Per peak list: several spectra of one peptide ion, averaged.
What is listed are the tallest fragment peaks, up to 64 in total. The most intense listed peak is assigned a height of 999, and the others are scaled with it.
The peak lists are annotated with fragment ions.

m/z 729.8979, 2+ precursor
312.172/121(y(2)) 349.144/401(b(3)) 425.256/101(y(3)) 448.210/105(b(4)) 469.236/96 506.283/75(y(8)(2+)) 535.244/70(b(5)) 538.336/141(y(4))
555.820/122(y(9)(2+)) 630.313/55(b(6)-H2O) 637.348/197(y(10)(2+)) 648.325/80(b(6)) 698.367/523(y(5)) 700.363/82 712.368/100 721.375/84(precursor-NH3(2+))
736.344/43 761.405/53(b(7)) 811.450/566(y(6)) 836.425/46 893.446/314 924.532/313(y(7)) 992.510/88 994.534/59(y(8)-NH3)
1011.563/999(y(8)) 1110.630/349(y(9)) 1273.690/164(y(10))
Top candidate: GQYVSLLC[Carbamidomethyl]LLHR
Estimated confidence: near certain
Molecular formula: C65H107N19O17S
Calculated mass: 1457.7813 Da
Intensity explained: 86%
Order taken from the database: G1-Q2, H11-R12

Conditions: The sample analysed here came from Zea mays. Which fragmentation method? CID.